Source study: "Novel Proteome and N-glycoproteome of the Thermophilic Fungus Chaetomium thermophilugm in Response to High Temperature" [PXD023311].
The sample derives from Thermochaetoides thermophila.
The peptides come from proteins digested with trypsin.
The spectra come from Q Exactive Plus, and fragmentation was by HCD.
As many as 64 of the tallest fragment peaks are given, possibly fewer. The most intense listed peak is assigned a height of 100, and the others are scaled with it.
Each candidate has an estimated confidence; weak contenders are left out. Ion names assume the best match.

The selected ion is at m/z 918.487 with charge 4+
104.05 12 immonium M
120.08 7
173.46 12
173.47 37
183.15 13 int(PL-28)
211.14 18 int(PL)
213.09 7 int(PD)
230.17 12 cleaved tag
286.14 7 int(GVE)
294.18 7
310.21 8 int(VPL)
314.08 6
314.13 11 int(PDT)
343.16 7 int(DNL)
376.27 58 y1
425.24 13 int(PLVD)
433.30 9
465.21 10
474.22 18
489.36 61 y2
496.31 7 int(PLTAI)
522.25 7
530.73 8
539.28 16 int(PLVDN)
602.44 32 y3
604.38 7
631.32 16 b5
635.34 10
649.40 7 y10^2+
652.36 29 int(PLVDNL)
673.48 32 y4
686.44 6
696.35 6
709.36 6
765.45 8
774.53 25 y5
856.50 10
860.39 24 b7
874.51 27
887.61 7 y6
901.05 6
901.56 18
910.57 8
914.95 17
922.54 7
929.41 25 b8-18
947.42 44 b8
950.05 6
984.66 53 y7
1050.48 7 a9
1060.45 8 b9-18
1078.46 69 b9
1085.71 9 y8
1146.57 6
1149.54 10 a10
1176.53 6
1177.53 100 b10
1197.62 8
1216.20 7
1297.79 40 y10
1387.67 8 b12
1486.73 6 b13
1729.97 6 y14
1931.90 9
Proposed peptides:
- [TMT6plex]-GESGANDSMVPLVDNLLGVEM[Oxidation]PDTPLTAILK[TMT6plex] [0.99]
Chemical formula: C154[13C]8H270N36[15N]2O53S2; Calculated monoisotopic mass: 3669.9251 Da; Intensity explained: 73%; Cleavages seen: 17 of 30; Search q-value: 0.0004; Source protein: Indoleamine 2,3-dioxygenase-like protein (CTHT_0051700, G0SDG5); Protein's organism: Chaetomium thermophilum